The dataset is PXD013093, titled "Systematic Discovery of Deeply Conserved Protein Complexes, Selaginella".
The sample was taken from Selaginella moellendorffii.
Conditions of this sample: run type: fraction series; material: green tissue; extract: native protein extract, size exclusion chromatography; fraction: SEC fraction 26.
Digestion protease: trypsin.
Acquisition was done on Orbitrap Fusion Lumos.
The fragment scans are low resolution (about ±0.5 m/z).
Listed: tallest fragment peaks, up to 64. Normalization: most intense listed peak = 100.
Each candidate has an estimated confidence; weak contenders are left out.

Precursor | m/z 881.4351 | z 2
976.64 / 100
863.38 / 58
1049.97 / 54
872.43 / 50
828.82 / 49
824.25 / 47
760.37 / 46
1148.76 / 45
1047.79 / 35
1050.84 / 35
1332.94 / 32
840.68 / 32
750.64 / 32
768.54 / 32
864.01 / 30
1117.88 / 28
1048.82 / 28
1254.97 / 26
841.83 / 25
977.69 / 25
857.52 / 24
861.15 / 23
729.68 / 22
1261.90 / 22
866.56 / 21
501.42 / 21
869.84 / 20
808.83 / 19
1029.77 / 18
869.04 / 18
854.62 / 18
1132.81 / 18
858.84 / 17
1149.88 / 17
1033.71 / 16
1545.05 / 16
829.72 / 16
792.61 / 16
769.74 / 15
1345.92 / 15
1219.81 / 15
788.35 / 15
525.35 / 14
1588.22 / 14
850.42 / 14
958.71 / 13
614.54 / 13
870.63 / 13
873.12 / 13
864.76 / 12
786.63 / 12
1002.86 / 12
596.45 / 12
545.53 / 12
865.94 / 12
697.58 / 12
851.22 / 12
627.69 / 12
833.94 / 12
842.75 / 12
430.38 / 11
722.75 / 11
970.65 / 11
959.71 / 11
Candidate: SVVADAATATDSQQELR
P(correct): 99%
Error: +0.9 ppm | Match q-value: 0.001 | From protein: Uroporphyrinogen decarboxylase (SELMODRAFT_438672, D8QYN6) | Position in protein: 32-48 | Taxon: Selaginella moellendorffii | Neutral mass: 1760.856 Da
Assigned peaks:
976.64,y(8)+
872.43,parent-H2O++
760.37,y(6)+
1148.76,y(10)+
1047.79,y(9)+
768.54,b(9)-H2O+
1048.82,y(9)+ M+1
977.69,y(8)+ M+1
857.52,y(7)-H2O+
1149.88,y(10)+ M+1
769.74,b(9)-H2O+ M+1
1345.92,b(14)+
1219.81,y(11)+
525.35,b(6)-H2O+
614.54,b(7)+
786.63,b(9)+
596.45,b(7)-H2O+
545.53,y(4)+
697.58,b(8)-H2O+